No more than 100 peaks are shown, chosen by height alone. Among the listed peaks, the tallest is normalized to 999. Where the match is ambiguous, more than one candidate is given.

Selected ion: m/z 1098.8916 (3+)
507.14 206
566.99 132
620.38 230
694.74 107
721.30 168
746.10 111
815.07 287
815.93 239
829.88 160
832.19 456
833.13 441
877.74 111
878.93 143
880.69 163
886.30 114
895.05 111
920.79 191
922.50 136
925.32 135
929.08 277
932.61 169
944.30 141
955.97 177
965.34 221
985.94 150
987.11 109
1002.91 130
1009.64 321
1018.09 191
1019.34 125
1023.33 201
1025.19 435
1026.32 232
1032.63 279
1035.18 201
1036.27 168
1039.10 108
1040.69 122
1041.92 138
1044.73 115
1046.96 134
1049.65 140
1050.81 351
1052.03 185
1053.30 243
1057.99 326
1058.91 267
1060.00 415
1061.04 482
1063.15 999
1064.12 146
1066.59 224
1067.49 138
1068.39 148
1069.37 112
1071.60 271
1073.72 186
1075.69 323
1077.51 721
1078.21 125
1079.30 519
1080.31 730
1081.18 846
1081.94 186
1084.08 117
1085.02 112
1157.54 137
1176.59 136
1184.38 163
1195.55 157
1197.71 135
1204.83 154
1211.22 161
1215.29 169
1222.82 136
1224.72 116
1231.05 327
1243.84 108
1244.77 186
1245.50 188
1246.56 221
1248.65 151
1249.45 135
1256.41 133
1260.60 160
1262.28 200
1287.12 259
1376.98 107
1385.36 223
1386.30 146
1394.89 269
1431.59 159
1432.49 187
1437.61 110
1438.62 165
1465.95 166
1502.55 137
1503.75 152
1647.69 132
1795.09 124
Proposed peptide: LASEKELDEMVGEASGPINFTQLLTLFANR at M+1
Reliability: 65%
Next best: LASEKELDEMVGEASGPIN(+0.98)FTQLLTLFANR [20%]
A deamidated peptide is hard to tell from a heavier isotope of the unmodified one.
Neutral mass: 3293.653 Da (M+1 peak)
Fragment matches (best match): 1061.04: y29+++; 1025.19: y19++; 1060.00: b20++; 1231.05: b23++; 1075.69: y9+; 929.08: b18++; 1287.12: b24++; 620.38: y5+; 507.14: y4+; 1262.28: y23++; 1245.50: b11+; 721.30: y6+; 1431.59: b13+; 1204.83: y22++; 985.94: b19++; 1176.59: y10+; 886.30: b8+; 1437.61: y12+

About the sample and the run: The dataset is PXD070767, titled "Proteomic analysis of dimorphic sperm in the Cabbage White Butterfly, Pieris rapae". Origin (species): Pieris rapae rapae. Proteins were proteolysed with trypsin. Acquired on Orbitrap Fusion Lumos with CID. Fragments were measured at unit resolution, so match them within 0.5 m/z.